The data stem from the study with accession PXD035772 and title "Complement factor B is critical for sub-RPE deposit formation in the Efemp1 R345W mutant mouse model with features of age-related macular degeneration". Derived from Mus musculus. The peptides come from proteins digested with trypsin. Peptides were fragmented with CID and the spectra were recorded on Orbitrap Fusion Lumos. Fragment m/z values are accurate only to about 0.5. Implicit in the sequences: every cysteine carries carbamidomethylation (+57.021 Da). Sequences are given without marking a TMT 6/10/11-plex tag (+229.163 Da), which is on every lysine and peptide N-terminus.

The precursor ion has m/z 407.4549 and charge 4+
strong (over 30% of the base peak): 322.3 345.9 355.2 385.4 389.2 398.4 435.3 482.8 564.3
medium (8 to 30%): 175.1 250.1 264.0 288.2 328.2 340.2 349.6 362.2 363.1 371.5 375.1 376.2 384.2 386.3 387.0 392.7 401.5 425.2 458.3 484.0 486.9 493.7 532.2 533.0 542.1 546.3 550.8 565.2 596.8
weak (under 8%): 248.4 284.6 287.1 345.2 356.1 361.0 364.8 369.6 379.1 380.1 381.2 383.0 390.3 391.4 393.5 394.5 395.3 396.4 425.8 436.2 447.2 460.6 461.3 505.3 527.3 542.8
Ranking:
1. CHQGHDVEFIR - 0.99
Calculated monoisotopic mass: 1625.7935 Da | Intensity explained: 49% | Source protein: F-box only protein 11 (Fbxo11, Q7TPD1) | Neutral mass: 1625.790 Da | Order not shown by the fragments: C1-H2
Assigned peaks:
  175.1 y1
  288.2 y2
  322.3 b6+++
  328.2 b3++
  355.2 b7+++
  362.2 a1
  398.4 b8+++
  425.2 b5++
  435.3 y3
  436.2 y3 M+1
  458.3 y7++
  482.8 b6++
  486.9 y8++
  527.3 b2
  532.2 b7++
  546.3 y4-H2O
  550.8 y9++
  564.3 y4
  565.2 y4 M+1
  596.8 b8++